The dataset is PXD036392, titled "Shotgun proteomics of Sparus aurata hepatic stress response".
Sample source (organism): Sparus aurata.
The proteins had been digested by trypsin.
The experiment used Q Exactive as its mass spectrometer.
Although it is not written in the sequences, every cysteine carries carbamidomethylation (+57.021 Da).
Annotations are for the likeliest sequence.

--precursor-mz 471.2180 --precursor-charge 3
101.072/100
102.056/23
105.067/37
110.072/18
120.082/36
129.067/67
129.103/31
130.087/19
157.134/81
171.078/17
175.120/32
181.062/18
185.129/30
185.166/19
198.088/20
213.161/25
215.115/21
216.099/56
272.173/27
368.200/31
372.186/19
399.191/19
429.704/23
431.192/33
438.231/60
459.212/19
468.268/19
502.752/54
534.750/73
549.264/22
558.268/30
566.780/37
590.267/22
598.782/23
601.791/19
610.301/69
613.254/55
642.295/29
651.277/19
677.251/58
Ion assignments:
175.120 y1 +R
272.173 y2 +P
368.200 y6 2+
534.750 y9 2+ +EGM[Oxidation]
598.782 y10 2+ +Q
642.295 y11 2+ +S
129.067 b2 +GA
216.099 b3 +S
677.251 b7
468.268 y4-NH3
502.752 y9-CH4SO 2+
566.780 y10-CH4SO 2+
590.267 y10-NH3 2+
610.301 y11-CH4SO 2+
198.088 b3-H2O
101.072 a2
102.056 E immonium
Proposed peptide: GASQEGM[Oxidation]SYGRPR
Estimated probability: 0.99
Modified residues: oxidation on M7
Monoisotopic mass: 1410.6310 Da
Mass error: +0.8 ppm
Explained intensity: 52%
Bond coverage: 6 of 12
Protein: Transgelin (TAGLN, A0A671TGS5)
Protein positions: 189-201
Order not fixed by the main ion series: G1-A2, E5-M7, S8-R11